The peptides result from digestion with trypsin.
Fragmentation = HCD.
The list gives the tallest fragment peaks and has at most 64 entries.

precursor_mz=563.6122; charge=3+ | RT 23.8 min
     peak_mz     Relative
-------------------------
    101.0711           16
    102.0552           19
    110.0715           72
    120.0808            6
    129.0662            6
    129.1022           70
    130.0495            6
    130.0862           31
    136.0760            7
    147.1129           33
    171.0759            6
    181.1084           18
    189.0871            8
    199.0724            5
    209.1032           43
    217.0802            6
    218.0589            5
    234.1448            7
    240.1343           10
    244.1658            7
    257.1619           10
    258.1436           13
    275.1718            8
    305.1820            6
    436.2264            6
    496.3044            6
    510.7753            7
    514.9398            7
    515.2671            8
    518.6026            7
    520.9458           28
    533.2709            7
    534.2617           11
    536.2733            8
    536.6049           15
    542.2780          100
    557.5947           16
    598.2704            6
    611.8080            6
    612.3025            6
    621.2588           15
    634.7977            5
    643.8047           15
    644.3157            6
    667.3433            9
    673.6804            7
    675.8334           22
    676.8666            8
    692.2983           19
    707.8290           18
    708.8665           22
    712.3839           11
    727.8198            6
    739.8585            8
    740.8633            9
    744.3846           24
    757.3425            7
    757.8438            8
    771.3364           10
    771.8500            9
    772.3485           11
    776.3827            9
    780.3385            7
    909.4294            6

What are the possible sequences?
HAM(+15.99)LEM(+15.99)NARSLQQK
Probability: 0.99

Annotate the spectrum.
- 101.0711: immonium Q
- 102.0552: immonium E
- 110.0715: immonium H
- 129.1022: y1-H2O
- 130.0862: y1-NH3
- 147.1129: y1
- 181.1084: a2
- 209.1032: b2
- 257.1619: y2-H2O
- 258.1436: y2-NH3
- 275.1718: y2
- 542.2780: parent-CH4SO+++
- 598.2704: b5
- 634.7977: b11-H2O++
- 643.8047: b11++
- 667.3433: y11++
- 707.8290: b12++
- 708.8665: y12-CH4SO++
- 740.8633: y12++
- 744.3846: y13-CH4SO++
- 771.8500: b13++
- 772.3485: b13++ isotope
- 776.3827: y13++

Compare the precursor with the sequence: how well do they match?
Theory gives m/z 563.6117; the error is then +0.8 ppm.